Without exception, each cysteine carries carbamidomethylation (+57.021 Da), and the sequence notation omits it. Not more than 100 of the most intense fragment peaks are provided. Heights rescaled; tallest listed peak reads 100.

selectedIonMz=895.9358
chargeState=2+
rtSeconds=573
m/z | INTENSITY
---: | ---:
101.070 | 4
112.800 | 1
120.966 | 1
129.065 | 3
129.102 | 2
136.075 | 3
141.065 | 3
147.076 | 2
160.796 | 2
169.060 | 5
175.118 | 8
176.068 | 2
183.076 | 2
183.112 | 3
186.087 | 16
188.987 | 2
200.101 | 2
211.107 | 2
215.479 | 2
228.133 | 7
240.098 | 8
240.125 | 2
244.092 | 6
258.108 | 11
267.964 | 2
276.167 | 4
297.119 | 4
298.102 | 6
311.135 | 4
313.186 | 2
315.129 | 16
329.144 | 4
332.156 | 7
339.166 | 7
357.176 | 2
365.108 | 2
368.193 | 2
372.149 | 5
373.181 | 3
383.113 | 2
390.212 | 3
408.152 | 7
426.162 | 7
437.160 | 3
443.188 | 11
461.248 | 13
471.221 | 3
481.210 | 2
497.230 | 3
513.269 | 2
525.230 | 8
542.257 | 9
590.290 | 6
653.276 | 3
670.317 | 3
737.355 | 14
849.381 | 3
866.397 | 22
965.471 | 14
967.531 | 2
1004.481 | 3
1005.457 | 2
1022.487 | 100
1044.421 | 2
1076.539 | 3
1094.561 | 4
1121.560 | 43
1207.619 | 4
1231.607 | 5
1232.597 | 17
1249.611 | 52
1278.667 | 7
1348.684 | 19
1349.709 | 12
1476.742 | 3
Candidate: ANEQVQVGVEFEANTR [99%]
Modified residues: none | Elemental formula: C75H119N23O28 | Monoisotopic mass: 1789.8595 Da | Matched intensity: 81% | Precursor neutral mass: 1789.857 Da | Residues whose order the peaks leave open: A1-N2
Peak labels: [(101.070, "Imm-Q"), (169.060, "b2-NH3"), (175.118, "y1"), (186.087, "b2"), (228.133, "internal QV"), (240.098, "internal EQ-H2O"), (244.092, "internal NE"), (258.108, "internal EQ"), (276.167, "y2"), (297.119, "b3-H2O"), (298.102, "b3-NH3"), (315.129, "b3"), (339.166, "internal EQV-H2O"), (357.176, "internal EQV"), (372.149, "internal NEQ"), (373.181, "y3-NH3"), (390.212, "y3"), (426.162, "b4-NH3"), (443.188, "b4"), (461.248, "y4"), (471.221, "internal NEQV"), (525.230, "b5-NH3"), (542.257, "b5"), (590.290, "y5"), (670.317, "b6"), (737.355, "y6"), (849.381, "y7-NH3"), (866.397, "y7"), (965.471, "y8"), (1004.481, "y9-H2O"), (1005.457, "y9-NH3"), (1022.487, "y9"), (1121.560, "y10"), (1231.607, "y11-H2O"), (1232.597, "y11-NH3"), (1249.611, "y11"), (1348.684, "y12"), (1476.742, "y13")]

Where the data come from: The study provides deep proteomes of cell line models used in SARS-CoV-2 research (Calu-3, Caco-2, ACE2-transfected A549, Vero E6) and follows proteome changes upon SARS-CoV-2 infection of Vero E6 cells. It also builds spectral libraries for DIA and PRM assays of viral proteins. The proteins underwent trypsin digestion. Mass spectrometer used: Orbitrap Fusion Lumos.